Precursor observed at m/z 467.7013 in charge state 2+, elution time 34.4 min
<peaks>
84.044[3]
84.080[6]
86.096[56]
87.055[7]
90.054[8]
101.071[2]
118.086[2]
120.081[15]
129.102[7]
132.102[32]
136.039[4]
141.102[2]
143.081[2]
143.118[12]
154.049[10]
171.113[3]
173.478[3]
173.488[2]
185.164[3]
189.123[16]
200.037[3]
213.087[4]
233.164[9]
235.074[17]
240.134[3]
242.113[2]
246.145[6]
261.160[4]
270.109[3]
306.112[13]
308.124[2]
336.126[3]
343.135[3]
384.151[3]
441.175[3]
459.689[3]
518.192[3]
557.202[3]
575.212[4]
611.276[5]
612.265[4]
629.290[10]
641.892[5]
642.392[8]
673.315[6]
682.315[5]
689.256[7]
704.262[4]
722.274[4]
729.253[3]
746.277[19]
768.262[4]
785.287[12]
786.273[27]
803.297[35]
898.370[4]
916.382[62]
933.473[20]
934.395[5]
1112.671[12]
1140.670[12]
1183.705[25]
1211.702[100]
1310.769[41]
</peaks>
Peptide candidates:
- SM[Oxidation]APDGNGGL (confidence 0.99)
Mods: oxidation on M2
Elemental formula: C36H59N11O16S
Theoretical neutral mass: 933.3862 Da
Error: +2.0 ppm
Explained intensity: 42%
Cleavages seen: 7 of 9
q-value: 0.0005
Source protein: UDP-N-acetylhexosamine pyrophosphorylase (UAP1, Q16222)
Residues: 217-226
Precursor neutral mass: 933.388 Da
Labelled peaks:
86.096 → imm(L/I)
87.055 → imm(N)
132.102 → y1
171.113 → y2-H2O
189.123 → y2
235.074 → b2
242.113 → b3-CH4SO
246.145 → y3
270.109 → PDG internal
306.112 → b3
384.151 → PDGN internal
441.175 → PDGNG internal
518.192 → b5
557.202 → b6-H2O
575.212 → b6
611.276 → y7-H2O
612.265 → y7-NH3
629.290 → y7
682.315 → y8-H2O
689.256 → b7
729.253 → b8-NH3
746.277 → b8
785.287 → b9-H2O
786.273 → b9-NH3
803.297 → b9
934.395 → parent

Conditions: This sample is of Homo sapiens origin. Keep in mind that nobody digested this sample with a protease before measuring it. Instrument for these spectra: Orbitrap Fusion.